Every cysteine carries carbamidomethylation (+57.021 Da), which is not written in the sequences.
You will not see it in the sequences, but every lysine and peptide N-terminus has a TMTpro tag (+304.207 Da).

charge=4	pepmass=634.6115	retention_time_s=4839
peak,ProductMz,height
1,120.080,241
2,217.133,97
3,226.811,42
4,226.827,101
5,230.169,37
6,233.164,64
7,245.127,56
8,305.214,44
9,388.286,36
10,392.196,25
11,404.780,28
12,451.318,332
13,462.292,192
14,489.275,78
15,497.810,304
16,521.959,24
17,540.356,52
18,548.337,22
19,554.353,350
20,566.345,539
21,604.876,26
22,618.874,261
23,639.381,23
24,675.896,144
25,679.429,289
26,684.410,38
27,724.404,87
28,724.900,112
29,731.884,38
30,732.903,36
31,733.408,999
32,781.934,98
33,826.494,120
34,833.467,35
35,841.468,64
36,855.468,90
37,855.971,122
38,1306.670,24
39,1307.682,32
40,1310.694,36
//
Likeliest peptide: AKDALENDPFFLDK
Reliability: 99%
Lower-ranked matches: -
Mods: only the fixed ones | Monoisotopic mass: 2534.4202 Da | Precursor error: -1.3 ppm | Protein match: DNA topoisomerase (ATP-hydrolyzing) (top6A, Q6MJB7) | Residues the ladder does not order: A1-K2
Peak assignments: 451.318: y1 | 566.345: y2 | 679.429: y3 | 826.494: y4 | 404.780: b2++ | 462.292: b3++ | 497.810: b4++ | 554.353: b5++ | 618.874: b6++ | 675.896: b7++ | 733.408: b8++ | 781.934: b9++ | 855.468: b10++ | 548.337: y2-H2O | 724.404: b8-H2O++ | 724.900: b8-NH3++ | 217.133: int. PF-CO | 245.127: int. PF | 392.196: int. PFF | 120.080: Imm-F | 305.214: intact tag | 855.971: b10++ isotope

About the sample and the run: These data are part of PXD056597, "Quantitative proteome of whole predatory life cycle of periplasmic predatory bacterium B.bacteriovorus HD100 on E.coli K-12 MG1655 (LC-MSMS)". The biological source of the sample is Bdellovibrio bacteriovorus HD100. Sample conditions: strain: HD100 and K-12 MG1655; material: cell pellet; genotype: wild type; medium: Ca/HEPES buffer. Proteins were proteolysed with trypsin. Data acquired on Orbitrap Fusion Lumos.